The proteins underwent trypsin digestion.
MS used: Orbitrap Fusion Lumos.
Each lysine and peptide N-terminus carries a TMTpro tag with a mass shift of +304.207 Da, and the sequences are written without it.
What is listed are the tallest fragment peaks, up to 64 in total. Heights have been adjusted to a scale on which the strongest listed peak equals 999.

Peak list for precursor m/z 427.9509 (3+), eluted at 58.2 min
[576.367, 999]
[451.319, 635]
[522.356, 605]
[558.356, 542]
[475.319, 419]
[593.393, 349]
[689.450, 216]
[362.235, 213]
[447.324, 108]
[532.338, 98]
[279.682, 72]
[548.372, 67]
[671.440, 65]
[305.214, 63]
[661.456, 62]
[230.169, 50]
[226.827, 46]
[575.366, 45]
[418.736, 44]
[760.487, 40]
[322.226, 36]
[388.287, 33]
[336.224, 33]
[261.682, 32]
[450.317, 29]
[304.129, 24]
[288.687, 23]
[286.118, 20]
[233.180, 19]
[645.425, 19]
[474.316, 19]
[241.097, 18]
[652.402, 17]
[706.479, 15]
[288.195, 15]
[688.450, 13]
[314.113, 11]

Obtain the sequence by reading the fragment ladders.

The 3+ precursor at m/z 427.9509 corresponds to a neutral mass of 1280.831 Da.

y series, read from the C-terminus, beginning at water plus a proton (19.018):
y1 451.319: +432.301 = K(+304.21)
y2 522.356: +71.037 = A
y3 593.393: +71.037 = A
y4 706.479: +113.086 = L/I
From: last y ion; to: whole peptide (MH+); difference: 575.36 = an unread stretch

b series, read from the N-terminus, starting from a proton (1.007):
b1 362.235: +361.228 = G with the terminal +304.21
b2 475.319: +113.084 = L/I
b3 576.367: +101.048 = T
b4 689.450: +113.083 = L/I
b5 760.487: +71.037 = A
From the final b ion to the full peptide (MH+, water subtracted): 503.34 = a gap that fits A + K(+304.21) (order open)

Sequence matched: GITIAAK (theoretical mass 1280.831 Da). The masses do not tell L from I, so that choice is not read from the ladders.

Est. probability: 98%
Peak assignments: 576.367 -> b3; 451.319 -> y1; 522.356 -> y2; 558.356 -> b3-H2O; 475.319 -> b2; 593.393 -> y3; 689.450 -> b4; 362.235 -> b1; 447.324 -> a2; 548.372 -> a3; 671.440 -> b4-H2O; 305.214 -> cleaved tag; 661.456 -> a4; 760.487 -> b5; 261.682 -> y2 2+; 288.687 -> y3-NH3 2+; 706.479 -> y4